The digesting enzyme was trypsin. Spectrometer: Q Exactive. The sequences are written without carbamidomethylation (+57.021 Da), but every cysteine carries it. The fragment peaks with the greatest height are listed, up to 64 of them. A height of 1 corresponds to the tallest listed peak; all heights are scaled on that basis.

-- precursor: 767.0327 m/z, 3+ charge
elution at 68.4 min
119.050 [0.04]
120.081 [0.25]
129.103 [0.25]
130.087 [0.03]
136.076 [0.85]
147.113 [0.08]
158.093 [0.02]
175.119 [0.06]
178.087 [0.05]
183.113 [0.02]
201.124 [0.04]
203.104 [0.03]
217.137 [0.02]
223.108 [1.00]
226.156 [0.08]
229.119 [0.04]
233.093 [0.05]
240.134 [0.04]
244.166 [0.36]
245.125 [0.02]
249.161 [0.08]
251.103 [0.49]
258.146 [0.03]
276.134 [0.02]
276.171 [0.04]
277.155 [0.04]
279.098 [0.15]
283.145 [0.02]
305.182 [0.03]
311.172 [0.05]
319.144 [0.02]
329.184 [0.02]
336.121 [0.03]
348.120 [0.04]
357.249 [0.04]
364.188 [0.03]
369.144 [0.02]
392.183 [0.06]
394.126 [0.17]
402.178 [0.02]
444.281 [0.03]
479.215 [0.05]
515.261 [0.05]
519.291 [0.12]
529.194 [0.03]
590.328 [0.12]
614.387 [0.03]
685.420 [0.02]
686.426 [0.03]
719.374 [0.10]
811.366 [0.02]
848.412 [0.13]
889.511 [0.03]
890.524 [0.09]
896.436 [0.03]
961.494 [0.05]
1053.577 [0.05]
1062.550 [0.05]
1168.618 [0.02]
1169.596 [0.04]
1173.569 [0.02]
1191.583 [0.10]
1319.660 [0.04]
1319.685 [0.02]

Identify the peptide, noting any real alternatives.
YDDYLYFKETLEEAGSLSR - 99%

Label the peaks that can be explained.
120.081 is immonium F, 136.076 is immonium Y, 158.093 is y1-NH3, 175.119 is y1, 183.113 is int(SL-H2O), 201.124 is int(SL), 240.134 is int(KE-H2O), 245.125 is y2-NH3, 249.161 is int(YL-CO), 251.103 is a2, 258.146 is int(KE), 276.171 is int(FK), 277.155 is int(YL), 279.098 is b2, 329.184 is int(AGSL), 392.183 is int(DYL), 394.126 is b3, 519.291 is y5, 590.328 is y6, 719.374 is y7, 848.412 is y8, 961.494 is y9, 1062.550 is y10, 1173.569 is y11-H2O, 1191.583 is y11, 1319.685 is y12
Probable second peptide in the scan: SYLDYGFAGLSIPK (2+), giving 147.113 is y1, 244.166 is y2, 357.249 is y3, 364.188 is b3, 444.281 is y4, 479.215 is b4, 614.387 is y6, 889.511 is y9